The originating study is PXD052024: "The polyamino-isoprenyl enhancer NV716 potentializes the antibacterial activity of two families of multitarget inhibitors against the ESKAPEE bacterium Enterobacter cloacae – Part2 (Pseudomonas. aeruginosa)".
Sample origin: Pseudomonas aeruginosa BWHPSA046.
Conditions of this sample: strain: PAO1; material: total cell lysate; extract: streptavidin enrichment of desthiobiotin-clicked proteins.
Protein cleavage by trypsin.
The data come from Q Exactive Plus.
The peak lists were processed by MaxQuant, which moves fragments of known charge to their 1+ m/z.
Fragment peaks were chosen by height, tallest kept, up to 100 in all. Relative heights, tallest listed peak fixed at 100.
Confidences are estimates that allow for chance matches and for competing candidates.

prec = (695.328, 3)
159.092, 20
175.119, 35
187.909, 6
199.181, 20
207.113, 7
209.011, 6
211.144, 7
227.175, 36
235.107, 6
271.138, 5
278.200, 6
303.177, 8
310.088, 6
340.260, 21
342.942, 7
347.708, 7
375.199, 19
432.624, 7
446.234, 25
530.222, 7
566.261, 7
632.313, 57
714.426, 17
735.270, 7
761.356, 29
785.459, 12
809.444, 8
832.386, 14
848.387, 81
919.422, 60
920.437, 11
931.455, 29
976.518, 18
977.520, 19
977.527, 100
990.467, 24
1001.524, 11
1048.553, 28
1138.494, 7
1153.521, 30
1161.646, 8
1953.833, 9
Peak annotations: {"159.092": "imm(W)", "175.119": "y1", "207.113": "internal YA-CO", "235.107": "internal YA", "375.199": "y3", "446.234": "y4", "632.313": "y5", "761.356": "b7", "832.386": "b8", "848.387": "y7", "919.422": "y8", "931.455": "b9", "990.467": "y9", "1153.521": "y10"}
Peptide candidates:
1) VDGNDFLAVYAASEWAAER (prob. 0.99)
Mods: none; Molecular formula: C93H134N24O31; Calculated mass: 2082.9647 Da; Intensity explained: 52%; Cleavages seen: 10 of 18; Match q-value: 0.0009; Protein match: 2-oxoisovalerate dehydrogenase subunit alpha (bkdA1, Q9I1M2); Protein positions: 274-292; Organism: Pseudomonas aeruginosa